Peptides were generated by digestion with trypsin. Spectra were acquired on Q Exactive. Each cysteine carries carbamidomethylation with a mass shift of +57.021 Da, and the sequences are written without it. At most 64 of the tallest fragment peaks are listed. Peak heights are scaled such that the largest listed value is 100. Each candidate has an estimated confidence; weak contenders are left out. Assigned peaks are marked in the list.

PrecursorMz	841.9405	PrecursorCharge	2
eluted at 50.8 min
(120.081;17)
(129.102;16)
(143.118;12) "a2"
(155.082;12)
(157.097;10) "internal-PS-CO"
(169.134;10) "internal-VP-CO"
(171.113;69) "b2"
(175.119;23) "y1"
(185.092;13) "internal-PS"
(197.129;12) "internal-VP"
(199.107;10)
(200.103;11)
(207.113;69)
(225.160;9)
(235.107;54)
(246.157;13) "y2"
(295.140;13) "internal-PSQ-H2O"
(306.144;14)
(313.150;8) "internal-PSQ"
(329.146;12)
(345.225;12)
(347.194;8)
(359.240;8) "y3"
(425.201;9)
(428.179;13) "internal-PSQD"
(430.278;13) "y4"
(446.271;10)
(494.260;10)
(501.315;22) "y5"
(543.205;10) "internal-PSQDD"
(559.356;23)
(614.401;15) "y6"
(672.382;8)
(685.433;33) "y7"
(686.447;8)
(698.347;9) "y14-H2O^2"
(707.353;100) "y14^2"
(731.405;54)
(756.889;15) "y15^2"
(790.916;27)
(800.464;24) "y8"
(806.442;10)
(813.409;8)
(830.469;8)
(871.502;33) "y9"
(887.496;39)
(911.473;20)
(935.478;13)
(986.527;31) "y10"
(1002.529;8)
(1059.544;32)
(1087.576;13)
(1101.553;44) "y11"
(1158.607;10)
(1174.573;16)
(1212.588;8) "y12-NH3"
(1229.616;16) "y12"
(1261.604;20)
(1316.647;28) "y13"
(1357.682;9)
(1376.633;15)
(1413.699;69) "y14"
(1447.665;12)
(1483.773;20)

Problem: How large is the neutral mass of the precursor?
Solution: 1681.866 Da, calculated as (m/z − 1.00728) × 2.

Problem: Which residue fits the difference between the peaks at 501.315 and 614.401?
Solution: For a gap of 113.086, the match is leucine or isoleucine (L/I), with residue mass 113.084.

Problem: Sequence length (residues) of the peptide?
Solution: 17 residues in total.

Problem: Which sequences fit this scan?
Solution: VAVPSQDDADALAAIAR
Confidence: 99%
Other possibilities: n/a

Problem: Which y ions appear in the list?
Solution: y1, y2, y3, y4, y5, y6, y7, y8, y9, y10, y11, y12, y13, y14 and y15.

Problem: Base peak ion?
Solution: The ion observed at m/z 707.353 is y14^2. It represents the last 14 residues (PSQDDADALAAIAR), charge 2+.